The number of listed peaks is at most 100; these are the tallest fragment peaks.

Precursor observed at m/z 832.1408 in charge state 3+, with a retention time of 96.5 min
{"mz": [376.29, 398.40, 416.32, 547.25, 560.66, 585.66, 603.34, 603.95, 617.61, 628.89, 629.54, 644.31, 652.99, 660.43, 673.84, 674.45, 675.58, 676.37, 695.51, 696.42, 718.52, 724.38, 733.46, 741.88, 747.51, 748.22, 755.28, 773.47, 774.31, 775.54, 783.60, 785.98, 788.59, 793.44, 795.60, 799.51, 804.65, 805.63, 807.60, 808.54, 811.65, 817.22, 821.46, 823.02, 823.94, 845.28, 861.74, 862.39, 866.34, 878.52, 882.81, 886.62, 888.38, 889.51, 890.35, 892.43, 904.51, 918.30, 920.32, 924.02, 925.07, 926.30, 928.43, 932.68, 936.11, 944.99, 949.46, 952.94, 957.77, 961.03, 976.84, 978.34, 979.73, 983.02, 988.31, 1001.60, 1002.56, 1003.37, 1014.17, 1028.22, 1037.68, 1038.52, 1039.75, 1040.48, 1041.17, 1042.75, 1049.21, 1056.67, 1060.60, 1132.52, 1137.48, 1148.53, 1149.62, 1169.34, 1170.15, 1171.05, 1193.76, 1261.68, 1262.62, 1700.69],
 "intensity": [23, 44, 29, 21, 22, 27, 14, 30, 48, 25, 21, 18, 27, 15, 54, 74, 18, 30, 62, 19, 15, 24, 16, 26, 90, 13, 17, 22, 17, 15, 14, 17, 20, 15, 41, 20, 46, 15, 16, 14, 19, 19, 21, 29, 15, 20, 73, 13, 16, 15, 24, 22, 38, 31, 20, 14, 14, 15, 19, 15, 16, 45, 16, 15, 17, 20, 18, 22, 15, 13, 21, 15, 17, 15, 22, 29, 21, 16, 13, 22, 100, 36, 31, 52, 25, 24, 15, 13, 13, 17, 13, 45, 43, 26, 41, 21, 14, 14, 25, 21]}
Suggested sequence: [TMT6plex]-K[TMT6plex]HAPC[Nethylmaleimide]ILFIDEIDAIGR
Match probability: 99%
Molecular formula: C108[13C]8H186N26[15N]2O30S
Theoretical neutral mass: 2493.3819 Da
Mass error: +7.5 ppm
Source protein: Mitochondrial inner membrane m-AAA protease component AFG3L1 (Afg3l1, Q920A7)
Measured neutral mass: 2493.401 Da
Annotated peaks:
b8++	747.51
b10++	861.74
b7++	673.84
b13++	1040.48
b6++	617.61
y10	1148.53
b11++	926.30
b3++ or y4-H2O	398.40
b3	795.60
y8	888.38
y4	416.32
y9	1001.60
y7	773.47
y9 iso1	1002.56
y6	644.31
b15++	1132.52
y11	1261.68

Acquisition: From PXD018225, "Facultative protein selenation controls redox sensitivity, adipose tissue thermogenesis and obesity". The sample was sourced from Mus musculus. Enzyme: trypsin. Spectra were recorded on LTQ Orbitrap Velos using CID fragmentation. Low-resolution MS/MS; allow 0.5 m/z on fragment masses.